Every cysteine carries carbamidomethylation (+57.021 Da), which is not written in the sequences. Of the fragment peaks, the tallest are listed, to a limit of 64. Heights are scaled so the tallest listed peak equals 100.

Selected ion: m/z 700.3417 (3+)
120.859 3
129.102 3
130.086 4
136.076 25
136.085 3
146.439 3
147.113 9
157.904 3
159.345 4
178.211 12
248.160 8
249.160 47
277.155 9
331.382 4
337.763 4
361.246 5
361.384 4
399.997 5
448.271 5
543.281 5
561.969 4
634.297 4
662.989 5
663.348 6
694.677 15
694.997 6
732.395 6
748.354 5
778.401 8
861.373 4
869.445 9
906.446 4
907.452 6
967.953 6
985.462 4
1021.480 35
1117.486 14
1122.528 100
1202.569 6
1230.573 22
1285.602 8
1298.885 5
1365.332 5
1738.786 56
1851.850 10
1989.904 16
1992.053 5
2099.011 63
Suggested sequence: (ac)-ASSEGRSAQSNLHQQDLTK
Confidence in the match: fairly high
Runners-up: n/a
PTMs: acetylation on the N-terminus; Molecular formula: C84H139N29O34; Calculated mass: 2098.0039 Da; Error: -0.3 ppm; Cleavages seen: 8 of 18; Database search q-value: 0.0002
Peak identities: 129.102 [y1-H2O], 130.086 [y1-NH3], 147.113 [y1], 248.160 [y2], 361.246 [y3], 694.677 [p-NH3+++], 732.395 [y6], 748.354 [b14++], 861.373 [b16-NH3++], 869.445 [y7], 906.446 [y16++], 967.953 [b18-H2O++], 1117.486 [b11], 1202.569 [a12], 1230.573 [b12], 1738.786 [b16], 1851.850 [b17], 2099.011 [p]

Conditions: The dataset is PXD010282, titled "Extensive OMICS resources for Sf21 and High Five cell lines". The study's record names Spodoptera frugiperda and Trichoplusia ni. Sample details: strain: High Five; material: cells; extract: tryptic peptides, high pH reversed-phase prefractionated; method: MaxQuant Andromeda peak list, HCD FTMS. Protein digestion was performed with trypsin. These are deconvoluted peaks, so an ion of higher charge, the precursor included, can appear at its 1+ m/z.